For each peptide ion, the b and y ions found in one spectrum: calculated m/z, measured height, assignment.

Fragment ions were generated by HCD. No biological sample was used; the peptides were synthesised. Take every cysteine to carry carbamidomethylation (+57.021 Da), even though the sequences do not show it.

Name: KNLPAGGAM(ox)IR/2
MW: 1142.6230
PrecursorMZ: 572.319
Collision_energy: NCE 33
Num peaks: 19
175.119 4 y1
243.145 11 b2
288.203 1 y2
356.229 31 b3
394.708 16 y8^2+
435.238 1 y3
451.250 5 y9^2+
453.282 1 b4
506.276 1 y4
524.319 1 b5
563.297 4 y5
620.318 8 y6
691.356 10 y7
709.399 1 b8
788.408 100 y8
856.435 1 b9
901.492 15 y9
969.519 1 b10
1015.535 14 y10

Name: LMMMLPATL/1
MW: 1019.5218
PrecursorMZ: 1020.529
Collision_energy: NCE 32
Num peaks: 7
233.150 28 y2
245.132 63 b2
304.187 4 y3
376.172 100 b3
401.239 50 y4
507.213 12 b4
514.324 8 y5

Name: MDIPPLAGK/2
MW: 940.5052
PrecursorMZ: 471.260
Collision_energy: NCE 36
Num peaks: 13
147.113 5 y1
204.134 6 y2
243.158 2 y5^2+
247.075 52 b2
275.171 15 y3
291.684 11 y6^2+
360.159 2 b3
388.255 5 y4
485.308 35 y5
582.361 100 y6
695.445 4 y7
795.407 1 b8
810.472 2 y8

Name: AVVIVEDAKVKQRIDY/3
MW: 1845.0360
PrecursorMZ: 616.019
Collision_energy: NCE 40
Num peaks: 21
171.113 100 b2
182.081 41 y1
270.181 36 b3
297.108 4 y2
383.265 3 b4
525.309 9 y8^2+
560.827 22 y9^2+
566.293 15 y4
618.341 15 y10^2+
682.862 21 y11^2+
694.352 22 y5
732.396 33 y12^2+
788.938 13 y13^2+
822.447 52 y6
838.473 6 y14^2+
921.515 53 y7
1049.610 20 y8
1120.647 18 y9
1235.674 16 y10
1364.717 16 y11
1463.785 7 y12

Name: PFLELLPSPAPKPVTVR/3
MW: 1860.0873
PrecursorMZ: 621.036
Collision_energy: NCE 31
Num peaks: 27
175.119 2 y1
245.128 9 b2
286.182 1 y5^2+
350.229 9 y6^2+
358.213 7 b3
398.756 100 y7^2+
434.274 1 y8^2+
482.801 13 y9^2+
487.255 11 b4
526.317 2 y10^2+
571.356 3 y5
574.843 10 y11^2+
600.339 21 b5
631.385 4 y12^2+
687.927 1 y13^2+
699.451 25 y6
713.423 26 b6
752.448 1 y14^2+
796.504 41 y7
808.990 1 y15^2+
810.476 1 b7
867.541 4 y8
897.508 8 b8
964.594 9 y9
1051.626 2 y10
1065.598 5 b10
1148.679 5 y11

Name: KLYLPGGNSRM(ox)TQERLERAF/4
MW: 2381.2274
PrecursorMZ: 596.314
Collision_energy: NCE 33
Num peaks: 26
166.086 7 y1
237.123 1 y2
242.186 11 b2
393.224 2 y3
396.230 6 y6^2+
405.250 5 b3
460.751 1 y7^2+
488.254 1 b13^3+
513.928 1 y12^3+
518.334 8 b4
522.267 2 y4
524.780 6 y8^2+
543.806 2 b10^2+
551.942 5 y13^3+
570.950 1 y14^3+
575.304 3 y9^2+
589.957 4 y15^3+
622.308 85 y16^3+
635.351 2 y5
648.822 1 y10^2+
660.002 27 y17^3+
714.357 100 y18^3+
716.044 1 b18^3+
752.051 51 y19^3+
884.431 1 y15^2+
932.958 5 y16^2+

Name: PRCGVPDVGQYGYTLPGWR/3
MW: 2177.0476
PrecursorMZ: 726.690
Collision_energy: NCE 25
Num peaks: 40
175.119 6 y1
254.161 2 b2
258.140 12 y4^2+
285.644 1 b5^2+
314.682 3 y5^2+
334.171 2 b6^2+
361.198 1 y2
391.684 19 b7^2+
418.220 7 y3
441.219 17 b8^2+
446.737 2 y7^2+
469.729 8 b9^2+
471.213 1 b4
515.273 100 y4
533.759 70 b10^2+
556.780 10 y9^2+
570.282 53 b5
615.290 41 b11^2+
620.809 3 y10^2+
628.357 27 y5
643.801 29 b12^2+
649.320 3 y11^2+
698.854 3 y12^2+
725.333 17 b13^2+
729.404 56 y6
775.856 14 b14^2+
782.361 26 b7
804.894 15 y14^2+
832.398 16 b15^2+
881.430 20 b8
892.468 27 y7
938.451 17 b9
949.489 80 y8
1066.510 25 b10
1112.552 36 y9
1229.573 2 b11
1240.611 3 y10
1286.595 4 b12
1297.632 6 y11
1663.790 1 b15

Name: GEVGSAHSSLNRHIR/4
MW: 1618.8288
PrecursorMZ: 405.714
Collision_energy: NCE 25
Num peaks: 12
175.119 6 y1
187.071 23 b2
373.876 13 y9^3+
397.555 7 y10^3+
426.566 14 y11^3+
445.573 100 y12^3+
478.596 91 y13^3+
491.781 12 y8^2+
560.310 17 y9^2+
595.829 7 y10^2+
639.345 13 y11^2+
667.855 25 y12^2+

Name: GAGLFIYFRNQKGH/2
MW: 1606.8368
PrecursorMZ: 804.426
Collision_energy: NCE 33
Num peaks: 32
129.066 6 b2
156.077 100 y1
186.087 37 b3
213.098 81 y2
299.171 37 b4
341.193 17 y3
446.240 31 b5
469.252 2 y4
525.267 6 y8^2+
559.324 5 b6
581.809 14 y9^2+
583.295 7 y5
634.333 1 b11^2+
655.344 23 y10^2+
711.886 6 y11^2+
722.387 6 b7
726.891 13 b13^2+
739.396 16 y6
740.396 15 y12^2+
775.915 3 y13^2+
869.456 6 b8
886.464 34 y7
1025.557 16 b9
1049.528 81 y8
1139.600 7 b10
1162.612 50 y9
1267.658 11 b11
1309.680 45 y10
1395.753 34 b12
1422.764 2 y11
1452.775 22 b13
1479.786 3 y12

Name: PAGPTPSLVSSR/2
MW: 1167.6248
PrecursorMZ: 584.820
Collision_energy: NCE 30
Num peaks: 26
169.097 35 b2
175.119 3 y1
226.119 29 b3
262.151 2 y2
323.171 2 b4
349.183 8 y3
373.214 23 y7^2+
423.738 4 y8^2+
424.219 10 b5
448.251 7 y4
472.264 11 y9^2+
500.775 16 y10^2+
521.272 1 b6
536.293 5 y11^2+
561.336 4 y5
608.304 1 b7
648.367 7 y6
721.388 1 b8
745.420 100 y7
820.456 2 b9
846.468 12 y8
907.488 1 b10
943.521 29 y9
994.520 1 b11
1000.542 70 y10
1071.579 32 y11

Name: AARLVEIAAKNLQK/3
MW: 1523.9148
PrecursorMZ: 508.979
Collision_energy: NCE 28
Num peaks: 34
143.081 3 b2
147.113 46 y1
256.171 4 b5^2+
275.171 7 y2
299.183 4 b3
315.700 10 y5^2+
320.692 25 b6^2+
351.219 21 y6^2+
377.235 15 b7^2+
386.737 39 y7^2+
388.255 5 y3
412.267 4 b4
412.753 13 b8^2+
443.279 50 y8^2+
448.272 2 b9^2+
502.298 25 y4
507.801 3 y9^2+
511.335 21 b5
557.335 1 y10^2+
569.341 14 b11^2+
613.877 2 y11^2+
625.883 12 b12^2+
630.393 20 y5
640.378 100 b6
689.912 11 b13^2+
701.430 34 y6
727.446 1 y13^2+
753.462 33 b7
772.468 31 y7
824.499 17 b8
885.552 4 y8
895.536 17 b9
1014.594 1 y9
1023.631 2 b10

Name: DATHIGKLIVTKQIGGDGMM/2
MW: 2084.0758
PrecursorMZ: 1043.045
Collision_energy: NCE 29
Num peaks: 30
425.178 90 b4
538.262 90 b5
567.190 25 y6
595.283 22 b6
639.382 8 b12^2+
680.274 20 y7
703.412 26 b13^2+
723.378 24 b7
759.954 43 b14^2+
788.464 13 b15^2+
808.333 16 y8
816.975 15 b16^2+
836.462 33 b8
874.489 100 b17^2+
899.489 27 y17^2+
902.999 17 b18^2+
936.428 23 y9
949.547 51 b9
950.013 8 y18^2+
968.520 66 b19^2+
985.532 34 y19^2+
1037.475 44 y10
1048.615 55 b10
1136.544 31 y11
1149.663 16 b11
1249.628 15 y12
1277.758 19 b12
1362.712 10 y13
1405.816 11 b13
1547.828 19 y15

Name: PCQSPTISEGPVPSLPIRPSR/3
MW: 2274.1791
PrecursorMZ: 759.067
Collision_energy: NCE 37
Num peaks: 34
175.119 26 y1
258.091 100 b2
262.151 1 y2
359.204 33 y3
363.224 6 y6^2+
386.149 39 b3
419.767 2 y7^2+
463.283 1 y8^2+
473.181 22 b4
511.809 37 y9^2+
515.305 2 y4
561.343 1 y10^2+
570.234 2 b5
609.870 14 y11^2+
638.380 70 y12^2+
671.282 4 b6
702.902 13 y13^2+
725.442 11 y6
746.418 49 y14^2+
784.366 2 b7
802.960 17 y15^2+
838.526 2 y7
853.483 12 y16^2+
902.010 71 y17^2+
925.558 2 y8
945.526 40 y18^2+
1009.555 18 y19^2+
1022.611 18 y9
1057.462 1 b10
1089.570 15 y20^2+
1218.732 4 y11
1275.753 6 y12
1404.796 2 y13
1491.828 5 y14